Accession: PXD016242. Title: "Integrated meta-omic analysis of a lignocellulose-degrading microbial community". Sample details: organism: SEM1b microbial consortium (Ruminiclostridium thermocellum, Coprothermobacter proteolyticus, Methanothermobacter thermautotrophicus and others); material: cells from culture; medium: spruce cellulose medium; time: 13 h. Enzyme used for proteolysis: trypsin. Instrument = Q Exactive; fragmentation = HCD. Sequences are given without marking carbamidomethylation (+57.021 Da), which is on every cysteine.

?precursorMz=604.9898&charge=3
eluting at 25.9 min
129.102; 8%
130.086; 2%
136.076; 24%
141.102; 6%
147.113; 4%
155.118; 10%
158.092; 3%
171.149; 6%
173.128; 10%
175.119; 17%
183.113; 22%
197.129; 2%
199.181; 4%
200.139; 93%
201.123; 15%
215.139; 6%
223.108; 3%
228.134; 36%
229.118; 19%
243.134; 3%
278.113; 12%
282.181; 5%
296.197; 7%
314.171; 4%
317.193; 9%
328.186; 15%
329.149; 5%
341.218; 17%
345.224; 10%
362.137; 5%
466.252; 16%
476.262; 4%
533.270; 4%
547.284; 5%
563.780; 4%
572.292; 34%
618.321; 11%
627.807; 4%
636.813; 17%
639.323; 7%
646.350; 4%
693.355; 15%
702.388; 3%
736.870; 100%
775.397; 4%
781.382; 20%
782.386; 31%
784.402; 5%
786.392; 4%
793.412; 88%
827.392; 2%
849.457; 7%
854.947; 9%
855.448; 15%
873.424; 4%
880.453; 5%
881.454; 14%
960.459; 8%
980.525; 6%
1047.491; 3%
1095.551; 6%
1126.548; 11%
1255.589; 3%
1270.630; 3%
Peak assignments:
ion	m/z
y1-NH3	158.09
int(IS-CO)	173.13
y1	175.12
int(IS-H2O)	183.11
a2	200.14
int(IS)	201.12
int(IE-CO)	215.14
b2	228.13
int(IE)	243.13
y3	317.19
b3	341.22
y8^2	466.25
y5	533.27
y10-NH3^2	563.78
y10^2	572.29
y11-H2O^2	627.81
y11^2	636.81
y6	646.35
y12^2	693.36
y13^2	736.87
y7	775.40
b14^2	784.40
y14^2	793.41
y10-NH3	1126.55
y11-NH3	1255.59
Candidate: NLISIEPDRELSEAAR
Confidence: firm
Modified residues: none | Chemical formula: C76H129N23O28 | Monoisotopic mass: 1811.9377 Da | Precursor error: +5.4 ppm | Species: Methanothermobacter thermautotrophicus | Observed mass: 1811.948 Da